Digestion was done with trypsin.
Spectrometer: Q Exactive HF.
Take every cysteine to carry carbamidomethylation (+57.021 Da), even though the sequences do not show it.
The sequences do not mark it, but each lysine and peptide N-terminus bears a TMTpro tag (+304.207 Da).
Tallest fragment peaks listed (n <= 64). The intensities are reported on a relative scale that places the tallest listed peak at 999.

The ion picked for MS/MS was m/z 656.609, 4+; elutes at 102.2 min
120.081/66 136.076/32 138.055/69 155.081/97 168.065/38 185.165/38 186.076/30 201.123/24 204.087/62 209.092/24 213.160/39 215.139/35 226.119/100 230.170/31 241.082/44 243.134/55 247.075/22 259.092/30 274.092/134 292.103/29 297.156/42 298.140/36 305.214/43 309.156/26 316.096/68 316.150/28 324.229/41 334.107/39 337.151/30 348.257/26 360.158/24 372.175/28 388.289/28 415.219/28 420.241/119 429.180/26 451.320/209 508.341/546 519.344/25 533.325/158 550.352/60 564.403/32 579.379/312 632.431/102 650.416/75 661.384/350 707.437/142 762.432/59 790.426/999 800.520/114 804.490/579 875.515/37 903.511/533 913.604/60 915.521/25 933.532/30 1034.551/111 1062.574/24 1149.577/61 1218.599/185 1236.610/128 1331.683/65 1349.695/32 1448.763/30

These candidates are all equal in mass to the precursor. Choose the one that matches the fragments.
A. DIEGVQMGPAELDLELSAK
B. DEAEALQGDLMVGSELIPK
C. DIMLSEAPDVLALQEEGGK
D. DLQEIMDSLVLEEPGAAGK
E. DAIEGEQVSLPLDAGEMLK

Candidate D. Matched b and y ions stand at 4 for A, 2 for B, 4 for C, 18 for D and 4 for E.

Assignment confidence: secure
Peak labels: 451.320 = y1+ | 508.341 = y2+ | 579.379 = y3+ | 650.416 = y4+ | 707.437 = y5+ | 804.490 = y6+ | 933.532 = y7+ | 1062.574 = y8+ | 420.241 = b1+ | 533.325 = b2+ | 661.384 = b3+ | 790.426 = b4+ | 903.511 = b5+ | 1034.551 = b6+ | 1149.577 = b7+ | 1236.610 = b8+ | 1349.695 = b9+ | 1448.763 = b10+ | 915.521 = y7-H2O+ | 1218.599 = b8-H2O+ | 1331.683 = b9-H2O+ | 762.432 = a4+ | 875.515 = a5+ | 155.081 = int. PG | 185.165 = int. LV-CO | 201.123 = int. SL | 213.160 = int. LV | 215.139 = int. EI-CO | 226.119 = int. PGA | 241.082 = int. EE-H2O | 243.134 = int. EI | 247.075 = int. MD | 259.092 = int. EE | 297.156 = int. PGAA | 298.140 = int. DSL-H2O | 316.096 = int. MDS-H2O | 316.150 = int. DSL | 334.107 = int. MDS | 360.158 = int. IMD | 372.175 = int. LEE | 415.219 = int. DSLV | 305.214 = intact tag